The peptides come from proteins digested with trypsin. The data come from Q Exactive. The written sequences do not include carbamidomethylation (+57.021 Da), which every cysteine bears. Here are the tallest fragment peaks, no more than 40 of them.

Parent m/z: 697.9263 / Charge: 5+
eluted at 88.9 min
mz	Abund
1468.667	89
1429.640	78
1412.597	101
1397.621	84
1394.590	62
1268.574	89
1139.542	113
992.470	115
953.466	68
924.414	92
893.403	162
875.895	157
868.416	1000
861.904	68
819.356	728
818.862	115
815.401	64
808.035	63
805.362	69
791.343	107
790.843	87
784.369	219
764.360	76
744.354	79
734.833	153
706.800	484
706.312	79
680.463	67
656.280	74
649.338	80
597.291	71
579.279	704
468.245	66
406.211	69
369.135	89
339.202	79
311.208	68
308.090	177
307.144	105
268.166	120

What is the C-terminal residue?
K (lysine).

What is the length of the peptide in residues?
31 residues in total.

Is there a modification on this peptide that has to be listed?
Yes, this peptide has deamidation on N9.

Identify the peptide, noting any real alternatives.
{"AHCIYGLHN[Deamidated]DETPAGLPAVAEEFVEDKDVCK": "very likely, 90%"}

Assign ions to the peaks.
268.166 → internal-GLP
307.144 → y2
339.202 → internal-PAGL
369.135 → b3
406.211 → y3
468.245 → internal-PAVAE
579.279 → y15+++
597.291 → internal-PAVAEE
649.338 → y5
656.280 → b11++
706.800 → b12++
734.833 → y12++
764.360 → y6
784.369 → y13++
790.843 → b14++
791.343 → b14++ isotope
819.356 → b15++
868.416 → y15++
875.895 → b16++
893.403 → y7
924.414 → b17++
953.466 → y17++
992.470 → y8
1139.542 → y9
1268.574 → y10
1394.590 → b12-H2O
1397.621 → y11
1412.597 → b12
1468.667 → y12

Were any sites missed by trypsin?
The peptide has 1, after K27.

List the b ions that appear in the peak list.
b3, b11, b12, b14, b15, b16 and b17.